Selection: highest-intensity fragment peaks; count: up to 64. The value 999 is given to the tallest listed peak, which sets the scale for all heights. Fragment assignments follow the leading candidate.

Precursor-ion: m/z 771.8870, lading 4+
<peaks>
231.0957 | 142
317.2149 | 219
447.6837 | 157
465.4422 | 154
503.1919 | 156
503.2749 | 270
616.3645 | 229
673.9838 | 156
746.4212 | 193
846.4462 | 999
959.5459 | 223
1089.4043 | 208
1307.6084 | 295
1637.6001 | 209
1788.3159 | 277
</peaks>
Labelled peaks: 317.2149 (y3 +GLK) | 503.2749 (y5 +AD) | 616.3645 (y6 +L) | 846.4462 (y8 +TE) | 959.5459 (y9 +I) | 1307.6084 (b11) | 231.0957 (TE internal)
Assignment: NSDM[Oxidation]FWKPTIAIEGDVASFITELADGLK - low
Observed mass: 3083.519 Da

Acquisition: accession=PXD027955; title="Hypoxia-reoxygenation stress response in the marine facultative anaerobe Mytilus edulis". The sample was taken from Mytilus edulis. Recorded for this sample: material: digestive gland mitochondria; extract: phosphoprotein enrichment; treatment: normoxic control. Peptides were produced with trypsin as the protease. Instrument = Q Exactive.